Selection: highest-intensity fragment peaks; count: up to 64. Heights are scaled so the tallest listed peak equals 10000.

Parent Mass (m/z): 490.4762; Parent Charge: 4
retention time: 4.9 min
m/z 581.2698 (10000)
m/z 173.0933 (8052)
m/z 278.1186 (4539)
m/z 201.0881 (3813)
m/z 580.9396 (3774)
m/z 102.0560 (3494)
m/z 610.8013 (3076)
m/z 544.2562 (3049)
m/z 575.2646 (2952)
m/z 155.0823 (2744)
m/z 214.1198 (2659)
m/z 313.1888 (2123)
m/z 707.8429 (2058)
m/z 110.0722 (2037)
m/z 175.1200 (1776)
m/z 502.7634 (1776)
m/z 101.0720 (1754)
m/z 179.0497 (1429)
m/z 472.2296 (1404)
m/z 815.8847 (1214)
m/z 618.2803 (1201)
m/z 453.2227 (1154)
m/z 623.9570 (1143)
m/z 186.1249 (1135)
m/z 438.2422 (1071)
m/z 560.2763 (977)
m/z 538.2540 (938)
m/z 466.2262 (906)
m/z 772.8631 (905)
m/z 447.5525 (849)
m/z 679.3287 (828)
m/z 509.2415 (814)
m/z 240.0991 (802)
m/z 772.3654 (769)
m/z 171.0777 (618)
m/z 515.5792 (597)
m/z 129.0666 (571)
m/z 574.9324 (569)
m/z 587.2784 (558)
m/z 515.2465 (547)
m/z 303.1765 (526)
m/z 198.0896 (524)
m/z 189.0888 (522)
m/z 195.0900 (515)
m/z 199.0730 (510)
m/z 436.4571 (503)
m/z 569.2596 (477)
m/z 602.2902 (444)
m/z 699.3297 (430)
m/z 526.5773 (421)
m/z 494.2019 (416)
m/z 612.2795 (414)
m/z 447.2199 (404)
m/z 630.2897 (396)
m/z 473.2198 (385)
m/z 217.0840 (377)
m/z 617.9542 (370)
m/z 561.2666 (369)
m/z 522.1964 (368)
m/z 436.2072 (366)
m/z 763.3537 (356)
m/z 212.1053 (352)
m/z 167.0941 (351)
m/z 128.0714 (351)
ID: AEQSEGHTDENGVHHRR
Reliability: confident
Mods: none
Chemical formula: C77H119N31O30
Calculated mass: 1957.8739 Da
Mass error: +0.9 ppm
Matched intensity: 46%
Cleavages seen: 11 of 16
Neutral mass: 1957.876 Da
Fragment ions:
m/z 581.2698 (10000) [n/a]
m/z 173.0933 (8052) [a2]
m/z 278.1186 (4539) [n/a]
m/z 201.0881 (3813) [b2]
m/z 580.9396 (3774) [n/a]
m/z 102.0560 (3494) [Imm-E]
m/z 610.8013 (3076) [y10^2+]
m/z 544.2562 (3049) [y14^3+]
m/z 575.2646 (2952) [n/a]
m/z 155.0823 (2744) [n/a]
m/z 214.1198 (2659) [n/a]
m/z 313.1888 (2123) [n/a]
m/z 707.8429 (2058) [y12^2+]
m/z 110.0722 (2037) [Imm-H]
m/z 175.1200 (1776) [y1]
m/z 502.7634 (1776) [y8^2+]
m/z 101.0720 (1754) [Imm-Q]
m/z 179.0497 (1429) [n/a]
m/z 472.2296 (1404) [y12^3+]
m/z 815.8847 (1214) [y14^2+]
m/z 618.2803 (1201) [n/a]
m/z 453.2227 (1154) [y11^3+]
m/z 623.9570 (1143) [n/a]
m/z 186.1249 (1135) [n/a]
m/z 438.2422 (1071) [y7^2+]
m/z 560.2763 (977) [y9^2+]
m/z 538.2540 (938) [n/a]
m/z 466.2262 (906) [n/a]
m/z 772.8631 (905) [y13^2+ iso1]
m/z 447.5525 (849) [n/a]
m/z 679.3287 (828) [y11^2+]
m/z 509.2415 (814) [n/a]
m/z 240.0991 (802) [n/a]
m/z 772.3654 (769) [y13^2+]
m/z 171.0777 (618) [n/a]
m/z 515.5792 (597) [y13^3+ iso1]
m/z 129.0666 (571) [n/a]
m/z 574.9324 (569) [n/a]
m/z 587.2784 (558) [n/a]
m/z 515.2465 (547) [y13^3+]
m/z 303.1765 (526) [y4^2+]
m/z 198.0896 (524) [n/a]
m/z 189.0888 (522) [n/a]
m/z 195.0900 (515) [n/a]
m/z 199.0730 (510) [n/a]
m/z 436.4571 (503) [n/a]
m/z 569.2596 (477) [n/a]
m/z 602.2902 (444) [y10-17^2+]
m/z 699.3297 (430) [y12-17^2+]
m/z 526.5773 (421) [n/a]
m/z 494.2019 (416) [n/a]
m/z 612.2795 (414) [n/a]
m/z 447.2199 (404) [n/a]
m/z 630.2897 (396) [n/a]
m/z 473.2198 (385) [n/a]
m/z 217.0840 (377) [n/a]
m/z 617.9542 (370) [n/a]
m/z 561.2666 (369) [n/a]
m/z 522.1964 (368) [n/a]
m/z 436.2072 (366) [n/a]
m/z 763.3537 (356) [y13-18^2+]
m/z 212.1053 (352) [n/a]
m/z 167.0941 (351) [n/a]
m/z 128.0714 (351) [n/a]

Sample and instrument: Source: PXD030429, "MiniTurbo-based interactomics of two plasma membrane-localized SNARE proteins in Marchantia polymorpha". The sample derives from Marchantia polymorpha. The digest was prepared with trypsin. Tandem mass spectra were obtained on Q Exactive by means of HCD fragmentation.